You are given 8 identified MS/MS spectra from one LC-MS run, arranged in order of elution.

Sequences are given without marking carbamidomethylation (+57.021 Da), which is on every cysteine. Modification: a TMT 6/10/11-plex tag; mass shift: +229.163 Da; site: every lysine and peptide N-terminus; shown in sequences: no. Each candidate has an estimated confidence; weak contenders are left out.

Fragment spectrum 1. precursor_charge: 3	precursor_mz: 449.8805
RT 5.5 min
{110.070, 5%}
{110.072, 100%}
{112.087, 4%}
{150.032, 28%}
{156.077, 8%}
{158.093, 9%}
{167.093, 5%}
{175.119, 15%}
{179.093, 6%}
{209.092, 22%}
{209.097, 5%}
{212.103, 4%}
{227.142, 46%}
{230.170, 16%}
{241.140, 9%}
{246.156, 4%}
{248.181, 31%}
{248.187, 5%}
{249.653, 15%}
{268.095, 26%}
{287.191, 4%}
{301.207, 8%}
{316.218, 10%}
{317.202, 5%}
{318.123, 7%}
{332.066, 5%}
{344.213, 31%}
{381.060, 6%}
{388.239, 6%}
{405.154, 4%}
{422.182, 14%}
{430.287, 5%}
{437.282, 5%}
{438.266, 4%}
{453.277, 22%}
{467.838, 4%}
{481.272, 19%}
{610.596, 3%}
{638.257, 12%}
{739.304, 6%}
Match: GGHQTSESCR
Probability: 0.99
Monoisotopic mass: 1346.6200 Da | Precursor mass error: -0.2 ppm | Measured neutral mass: 1346.620 Da
Assignments:
{110.070, 5%} [?]
{110.072, 100%} [H immonium]
{112.087, 4%} [R-NH3 immonium]
{150.032, 28%} [?]
{156.077, 8%} [?]
{158.093, 9%} [y1-NH3]
{167.093, 5%} [?]
{175.119, 15%} [y1]
{179.093, 6%} [?]
{209.092, 22%} [?]
{209.097, 5%} [?]
{212.103, 4%} [?]
{227.142, 46%} [?]
{230.170, 16%} [whole tag]
{241.140, 9%} [b3++]
{246.156, 4%} [?]
{248.181, 31%} [?]
{248.187, 5%} [?]
{249.653, 15%} [?]
{268.095, 26%} [?]
{287.191, 4%} [b1]
{301.207, 8%} [?]
{316.218, 10%} [a2]
{317.202, 5%} [?]
{318.123, 7%} [y2-NH3]
{332.066, 5%} [?]
{344.213, 31%} [b2]
{381.060, 6%} [?]
{388.239, 6%} [?]
{405.154, 4%} [y3-NH3]
{422.182, 14%} [y3]
{430.287, 5%} [?]
{437.282, 5%} [?]
{438.266, 4%} [?]
{453.277, 22%} [a3]
{467.838, 4%} [?]
{481.272, 19%} [b3]
{610.596, 3%} [?]
{638.257, 12%} [y5]
{739.304, 6%} [y6]

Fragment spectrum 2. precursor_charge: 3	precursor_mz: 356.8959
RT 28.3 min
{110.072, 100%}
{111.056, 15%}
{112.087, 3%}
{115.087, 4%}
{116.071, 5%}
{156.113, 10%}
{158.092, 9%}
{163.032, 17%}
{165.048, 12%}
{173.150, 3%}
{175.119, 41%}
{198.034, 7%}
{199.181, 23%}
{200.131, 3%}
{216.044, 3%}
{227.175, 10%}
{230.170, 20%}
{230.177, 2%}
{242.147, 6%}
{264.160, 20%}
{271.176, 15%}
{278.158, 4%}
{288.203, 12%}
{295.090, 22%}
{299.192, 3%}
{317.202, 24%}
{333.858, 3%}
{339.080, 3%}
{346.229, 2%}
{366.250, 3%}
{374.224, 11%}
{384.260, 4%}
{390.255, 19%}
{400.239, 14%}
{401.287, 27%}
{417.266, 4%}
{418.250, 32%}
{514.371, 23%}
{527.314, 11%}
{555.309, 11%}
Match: STHLLIR
Probability: 0.99
Monoisotopic mass: 1067.6654 Da | Precursor mass error: +0.4 ppm | Measured neutral mass: 1067.666 Da
Assignments:
{110.072, 100%} [H immonium]
{111.056, 15%} [?]
{112.087, 3%} [R-NH3 immonium]
{115.087, 4%} [?]
{116.071, 5%} [?]
{156.113, 10%} [?]
{158.092, 9%} [y1-NH3]
{163.032, 17%} [?]
{165.048, 12%} [?]
{173.150, 3%} [?]
{175.119, 41%} [y1]
{198.034, 7%} [?]
{199.181, 23%} [int(LL-CO)]
{200.131, 3%} [?]
{216.044, 3%} [?]
{227.175, 10%} [int(LL)]
{230.170, 20%} [whole tag]
{230.177, 2%} [?]
{242.147, 6%} [?]
{264.160, 20%} [?]
{271.176, 15%} [y2-NH3]
{278.158, 4%} [b3++]
{288.203, 12%} [y2]
{295.090, 22%} [?]
{299.192, 3%} [?]
{317.202, 24%} [b1]
{333.858, 3%} [?]
{339.080, 3%} [?]
{346.229, 2%} [?]
{366.250, 3%} [?]
{374.224, 11%} [?]
{384.260, 4%} [y3-NH3]
{390.255, 19%} [a2]
{400.239, 14%} [b2-H2O]
{401.287, 27%} [y3]
{417.266, 4%} [?]
{418.250, 32%} [b2]
{514.371, 23%} [y4]
{527.314, 11%} [a3]
{555.309, 11%} [b3]

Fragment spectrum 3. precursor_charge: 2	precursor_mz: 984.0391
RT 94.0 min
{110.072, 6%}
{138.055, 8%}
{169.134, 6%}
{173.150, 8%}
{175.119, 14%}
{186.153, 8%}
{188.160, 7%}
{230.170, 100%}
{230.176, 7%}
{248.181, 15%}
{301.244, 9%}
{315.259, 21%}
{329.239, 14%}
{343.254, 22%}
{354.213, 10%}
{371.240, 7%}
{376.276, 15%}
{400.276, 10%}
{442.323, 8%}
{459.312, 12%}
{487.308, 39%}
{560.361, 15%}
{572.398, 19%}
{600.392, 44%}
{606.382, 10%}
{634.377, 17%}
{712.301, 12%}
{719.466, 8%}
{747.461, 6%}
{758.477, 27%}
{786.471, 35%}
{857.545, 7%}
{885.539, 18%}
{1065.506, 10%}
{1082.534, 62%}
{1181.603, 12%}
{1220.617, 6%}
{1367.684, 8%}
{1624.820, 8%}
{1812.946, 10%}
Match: LGSLWVPGGQGGSGNPVR
Probability: 0.90
Monoisotopic mass: 1966.0587 Da | Precursor mass error: +2.5 ppm | Measured neutral mass: 1966.064 Da
Assignments:
{110.072, 6%} [?]
{138.055, 8%} [?]
{169.134, 6%} [?]
{173.150, 8%} [?]
{175.119, 14%} [y1]
{186.153, 8%} [?]
{188.160, 7%} [?]
{230.170, 100%} [whole tag]
{230.176, 7%} [?]
{248.181, 15%} [?]
{301.244, 9%} [?]
{315.259, 21%} [a1]
{329.239, 14%} [?]
{343.254, 22%} [b1]
{354.213, 10%} [y3-NH3]
{371.240, 7%} [y3]
{376.276, 15%} [?]
{400.276, 10%} [b2]
{442.323, 8%} [?]
{459.312, 12%} [a3]
{487.308, 39%} [b3]
{560.361, 15%} [?]
{572.398, 19%} [a4]
{600.392, 44%} [b4]
{606.382, 10%} [?]
{634.377, 17%} [?]
{712.301, 12%} [?]
{719.466, 8%} [?]
{747.461, 6%} [?]
{758.477, 27%} [a5]
{786.471, 35%} [b5]
{857.545, 7%} [a6]
{885.539, 18%} [b6]
{1065.506, 10%} [y12-NH3]
{1082.534, 62%} [y12]
{1181.603, 12%} [y13]
{1220.617, 6%} [?]
{1367.684, 8%} [y14]
{1624.820, 8%} [y17]
{1812.946, 10%} [?]

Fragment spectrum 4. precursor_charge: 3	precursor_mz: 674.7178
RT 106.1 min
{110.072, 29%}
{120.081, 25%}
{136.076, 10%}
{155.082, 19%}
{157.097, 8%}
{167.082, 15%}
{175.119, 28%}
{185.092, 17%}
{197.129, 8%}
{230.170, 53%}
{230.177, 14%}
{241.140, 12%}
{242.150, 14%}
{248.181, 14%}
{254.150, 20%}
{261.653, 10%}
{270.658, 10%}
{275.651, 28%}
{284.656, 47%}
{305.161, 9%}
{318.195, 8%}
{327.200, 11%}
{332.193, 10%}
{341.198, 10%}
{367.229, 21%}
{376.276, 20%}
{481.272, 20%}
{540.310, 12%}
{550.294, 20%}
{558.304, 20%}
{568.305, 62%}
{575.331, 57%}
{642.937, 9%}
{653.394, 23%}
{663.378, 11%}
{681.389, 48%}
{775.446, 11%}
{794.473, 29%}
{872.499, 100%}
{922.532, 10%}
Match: HNSILQLDPSIPGVFR
Probability: 0.99
Monoisotopic mass: 2021.1261 Da | Precursor mass error: +2.7 ppm | Measured neutral mass: 2021.132 Da
Assignments:
{110.072, 29%} [H immonium]
{120.081, 25%} [F immonium]
{136.076, 10%} [?]
{155.082, 19%} [int(PG)]
{157.097, 8%} [int(GV)]
{167.082, 15%} [int(PS-H2O)]
{175.119, 28%} [y1]
{185.092, 17%} [int(PS)]
{197.129, 8%} [?]
{230.170, 53%} [whole tag]
{230.177, 14%} [?]
{241.140, 12%} [b2++]
{242.150, 14%} [int(LQ)]
{248.181, 14%} [?]
{254.150, 20%} [int(PGV)]
{261.653, 10%} [?]
{270.658, 10%} [?]
{275.651, 28%} [b3-H2O++]
{284.656, 47%} [b3++]
{305.161, 9%} [y2-NH3]
{318.195, 8%} [?]
{327.200, 11%} [?]
{332.193, 10%} [b4-H2O++]
{341.198, 10%} [b4++]
{367.229, 21%} [b1]
{376.276, 20%} [?]
{481.272, 20%} [b2]
{540.310, 12%} [a3]
{550.294, 20%} [b3-H2O]
{558.304, 20%} [y5-NH3]
{568.305, 62%} [b3]
{575.331, 57%} [y5]
{642.937, 9%} [?]
{653.394, 23%} [a4]
{663.378, 11%} [b4-H2O]
{681.389, 48%} [b4]
{775.446, 11%} [y7]
{794.473, 29%} [b5]
{872.499, 100%} [y8]
{922.532, 10%} [b6]

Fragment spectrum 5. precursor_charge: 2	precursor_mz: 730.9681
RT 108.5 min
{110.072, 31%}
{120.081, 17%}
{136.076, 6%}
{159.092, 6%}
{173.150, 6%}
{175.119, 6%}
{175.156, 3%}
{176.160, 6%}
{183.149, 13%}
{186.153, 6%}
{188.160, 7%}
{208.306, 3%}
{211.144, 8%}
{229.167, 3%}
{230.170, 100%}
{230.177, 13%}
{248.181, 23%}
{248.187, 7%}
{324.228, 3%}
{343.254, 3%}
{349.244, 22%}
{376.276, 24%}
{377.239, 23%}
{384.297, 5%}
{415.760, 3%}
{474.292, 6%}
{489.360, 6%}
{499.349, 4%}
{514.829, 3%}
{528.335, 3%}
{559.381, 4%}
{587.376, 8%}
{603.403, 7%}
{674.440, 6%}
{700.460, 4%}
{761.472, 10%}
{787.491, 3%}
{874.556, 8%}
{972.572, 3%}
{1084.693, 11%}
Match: FPILSANIK
Probability: 0.99
Monoisotopic mass: 1459.9168 Da | Precursor mass error: +3.3 ppm | Measured neutral mass: 1459.922 Da
Assignments:
{110.072, 31%} [?]
{120.081, 17%} [F immonium]
{136.076, 6%} [?]
{159.092, 6%} [?]
{173.150, 6%} [?]
{175.119, 6%} [?]
{175.156, 3%} [?]
{176.160, 6%} [?]
{183.149, 13%} [?]
{186.153, 6%} [?]
{188.160, 7%} [?]
{208.306, 3%} [?]
{211.144, 8%} [?]
{229.167, 3%} [?]
{230.170, 100%} [whole tag]
{230.177, 13%} [?]
{248.181, 23%} [?]
{248.187, 7%} [?]
{324.228, 3%} [int(PIL)]
{343.254, 3%} [?]
{349.244, 22%} [a1]
{376.276, 24%} [y1]
{377.239, 23%} [b1]
{384.297, 5%} [?]
{415.760, 3%} [?]
{474.292, 6%} [b2]
{489.360, 6%} [y2]
{499.349, 4%} [?]
{514.829, 3%} [?]
{528.335, 3%} [?]
{559.381, 4%} [a3]
{587.376, 8%} [b3]
{603.403, 7%} [y3]
{674.440, 6%} [y4]
{700.460, 4%} [b4]
{761.472, 10%} [y5]
{787.491, 3%} [b5]
{874.556, 8%} [y6]
{972.572, 3%} [b7]
{1084.693, 11%} [y8]

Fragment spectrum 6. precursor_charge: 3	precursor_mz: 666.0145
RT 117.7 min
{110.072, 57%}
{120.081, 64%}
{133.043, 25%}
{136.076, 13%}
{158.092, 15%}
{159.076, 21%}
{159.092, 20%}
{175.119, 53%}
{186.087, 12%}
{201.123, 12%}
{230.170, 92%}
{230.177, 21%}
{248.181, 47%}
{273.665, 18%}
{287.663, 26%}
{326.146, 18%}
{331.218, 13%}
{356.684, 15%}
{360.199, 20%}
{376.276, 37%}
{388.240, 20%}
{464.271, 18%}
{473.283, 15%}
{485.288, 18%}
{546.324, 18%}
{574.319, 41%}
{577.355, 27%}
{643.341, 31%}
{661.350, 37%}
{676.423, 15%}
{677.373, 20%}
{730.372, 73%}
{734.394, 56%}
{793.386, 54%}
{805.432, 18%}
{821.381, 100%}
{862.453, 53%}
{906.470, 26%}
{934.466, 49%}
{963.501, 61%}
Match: TGWSCLVTGAGGFLGQR
Probability: 0.99
Monoisotopic mass: 1995.0199 Da | Precursor mass error: +0.9 ppm | Measured neutral mass: 1995.022 Da
Assignments:
{110.072, 57%} [?]
{120.081, 64%} [F immonium]
{133.043, 25%} [C(cam) immonium]
{136.076, 13%} [?]
{158.092, 15%} [y1-NH3]
{159.076, 21%} [int(TG)]
{159.092, 20%} [W immonium]
{175.119, 53%} [y1]
{186.087, 12%} [int(GQ)]
{201.123, 12%} [int(VT)]
{230.170, 92%} [whole tag]
{230.177, 21%} [?]
{248.181, 47%} [?]
{273.665, 18%} [?]
{287.663, 26%} [?]
{326.146, 18%} [?]
{331.218, 13%} [b1]
{356.684, 15%} [?]
{360.199, 20%} [y3]
{376.276, 37%} [?]
{388.240, 20%} [b2]
{464.271, 18%} [?]
{473.283, 15%} [y4]
{485.288, 18%} [?]
{546.324, 18%} [a3]
{574.319, 41%} [b3]
{577.355, 27%} [?]
{643.341, 31%} [b4-H2O]
{661.350, 37%} [b4]
{676.423, 15%} [?]
{677.373, 20%} [y6]
{730.372, 73%} [?]
{734.394, 56%} [y7]
{793.386, 54%} [a5]
{805.432, 18%} [y8]
{821.381, 100%} [b5]
{862.453, 53%} [y9]
{906.470, 26%} [a6]
{934.466, 49%} [b6]
{963.501, 61%} [y10]

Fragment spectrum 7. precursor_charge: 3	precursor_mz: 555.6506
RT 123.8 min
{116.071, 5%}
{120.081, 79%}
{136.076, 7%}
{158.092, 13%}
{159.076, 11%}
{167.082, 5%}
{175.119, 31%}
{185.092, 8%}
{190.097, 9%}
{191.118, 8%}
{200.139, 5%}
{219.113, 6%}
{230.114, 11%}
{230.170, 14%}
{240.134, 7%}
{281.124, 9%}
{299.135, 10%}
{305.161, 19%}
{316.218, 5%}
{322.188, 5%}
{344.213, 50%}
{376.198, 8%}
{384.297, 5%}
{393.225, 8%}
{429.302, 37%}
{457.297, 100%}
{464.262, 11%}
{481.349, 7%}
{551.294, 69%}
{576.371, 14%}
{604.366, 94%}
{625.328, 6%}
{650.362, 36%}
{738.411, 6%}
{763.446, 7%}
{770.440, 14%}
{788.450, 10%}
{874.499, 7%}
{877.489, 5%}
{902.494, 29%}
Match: NIFPSNLVSAAFR
Probability: 0.99
Monoisotopic mass: 1663.9249 Da | Precursor mass error: +3.1 ppm | Measured neutral mass: 1663.930 Da
Assignments:
{116.071, 5%} [?]
{120.081, 79%} [F immonium]
{136.076, 7%} [?]
{158.092, 13%} [y1-NH3]
{159.076, 11%} [int(SA)]
{167.082, 5%} [int(PS-H2O)]
{175.119, 31%} [y1]
{185.092, 8%} [int(PS)]
{190.097, 9%} [?]
{191.118, 8%} [int(AF-CO)]
{200.139, 5%} [?]
{219.113, 6%} [int(AF)]
{230.114, 11%} [int(SAA)]
{230.170, 14%} [whole tag]
{240.134, 7%} [?]
{281.124, 9%} [int(PSN-H2O)]
{299.135, 10%} [int(PSN)]
{305.161, 19%} [y2-NH3]
{316.218, 5%} [a1]
{322.188, 5%} [y2]
{344.213, 50%} [b1]
{376.198, 8%} [y3-NH3]
{384.297, 5%} [?]
{393.225, 8%} [y3]
{429.302, 37%} [a2]
{457.297, 100%} [b2]
{464.262, 11%} [y4]
{481.349, 7%} [?]
{551.294, 69%} [y5]
{576.371, 14%} [a3]
{604.366, 94%} [b3]
{625.328, 6%} [?]
{650.362, 36%} [y6]
{738.411, 6%} [?]
{763.446, 7%} [y7]
{770.440, 14%} [b5-H2O]
{788.450, 10%} [b5]
{874.499, 7%} [a6]
{877.489, 5%} [y8]
{902.494, 29%} [b6]

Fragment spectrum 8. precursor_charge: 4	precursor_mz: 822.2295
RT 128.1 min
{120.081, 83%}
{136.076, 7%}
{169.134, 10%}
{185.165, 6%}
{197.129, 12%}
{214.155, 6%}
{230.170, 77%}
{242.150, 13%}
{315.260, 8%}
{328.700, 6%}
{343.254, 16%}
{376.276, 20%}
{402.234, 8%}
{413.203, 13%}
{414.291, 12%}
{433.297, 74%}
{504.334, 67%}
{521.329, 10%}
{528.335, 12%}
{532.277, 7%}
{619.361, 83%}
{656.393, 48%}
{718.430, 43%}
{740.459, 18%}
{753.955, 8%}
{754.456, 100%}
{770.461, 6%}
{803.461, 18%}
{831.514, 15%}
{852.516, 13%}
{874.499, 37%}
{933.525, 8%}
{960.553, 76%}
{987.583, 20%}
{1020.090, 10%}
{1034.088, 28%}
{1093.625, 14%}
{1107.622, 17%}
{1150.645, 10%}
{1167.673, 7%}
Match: LANQFAIYKPVTDFFLQLVDAGK
Probability: 0.99
Monoisotopic mass: 3284.8782 Da | Precursor mass error: +3.3 ppm | Measured neutral mass: 3284.889 Da
Assignments:
{120.081, 83%} [F immonium]
{136.076, 7%} [Y immonium]
{169.134, 10%} [int(PV-CO)]
{185.165, 6%} [?]
{197.129, 12%} [int(PV)]
{214.155, 6%} [int(LQ-CO)]
{230.170, 77%} [whole tag]
{242.150, 13%} [int(LQ)]
{315.260, 8%} [a1]
{328.700, 6%} [?]
{343.254, 16%} [b1]
{376.276, 20%} [y1]
{402.234, 8%} [?]
{413.203, 13%} [int(PVTD)]
{414.291, 12%} [b2]
{433.297, 74%} [y2]
{504.334, 67%} [y3]
{521.329, 10%} [int(YK)]
{528.335, 12%} [b3]
{532.277, 7%} [?]
{619.361, 83%} [y4]
{656.393, 48%} [b4]
{718.430, 43%} [y5]
{740.459, 18%} [?]
{753.955, 8%} [?]
{754.456, 100%} [b9++]
{770.461, 6%} [?]
{803.461, 18%} [b5]
{831.514, 15%} [y6]
{852.516, 13%} [b11++]
{874.499, 37%} [b6]
{933.525, 8%} [?]
{960.553, 76%} [b13++]
{987.583, 20%} [b7]
{1020.090, 10%} [?]
{1034.088, 28%} [b14++]
{1093.625, 14%} [?]
{1107.622, 17%} [b15++]
{1150.645, 10%} [b8]
{1167.673, 7%} [?]

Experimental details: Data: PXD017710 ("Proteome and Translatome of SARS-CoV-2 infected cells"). Species: Homo sapiens. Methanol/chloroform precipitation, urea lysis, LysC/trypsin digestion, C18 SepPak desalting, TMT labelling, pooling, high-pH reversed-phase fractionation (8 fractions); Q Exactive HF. The sample: run type: fraction series; material: cells; fraction: 8. Digested with trypsin. Spectra were acquired by HCD fragmentation; the instrument was Q Exactive HF.